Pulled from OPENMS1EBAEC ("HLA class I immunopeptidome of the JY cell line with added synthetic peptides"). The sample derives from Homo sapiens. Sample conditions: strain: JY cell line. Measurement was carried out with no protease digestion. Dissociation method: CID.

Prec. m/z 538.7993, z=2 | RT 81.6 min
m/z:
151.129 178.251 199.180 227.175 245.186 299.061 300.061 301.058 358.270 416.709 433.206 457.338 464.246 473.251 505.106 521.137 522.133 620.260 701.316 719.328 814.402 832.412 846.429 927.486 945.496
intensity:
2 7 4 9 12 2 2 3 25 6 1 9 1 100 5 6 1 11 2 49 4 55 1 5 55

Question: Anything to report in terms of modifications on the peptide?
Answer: Yes (oxidation on M3).

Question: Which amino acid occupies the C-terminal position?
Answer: L/I, that is, leucine or isoleucine.

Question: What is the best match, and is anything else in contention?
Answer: TLM(ox)EEVLLL 0.99

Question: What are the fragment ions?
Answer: 227.175 is y2-H2O; 245.186 is y2; 358.270 is y3; 457.338 is y4; 620.260 is b5; 701.316 is b6-H2O; 719.328 is b6; 814.402 is b7-H2O; 832.412 is b7; 927.486 is b8-H2O; 945.496 is b8

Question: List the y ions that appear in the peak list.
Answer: y2, y3 and y4.

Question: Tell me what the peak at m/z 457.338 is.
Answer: m/z 457.338 is identified as y4, representing the last 4 residues (VLLL), charge 1+.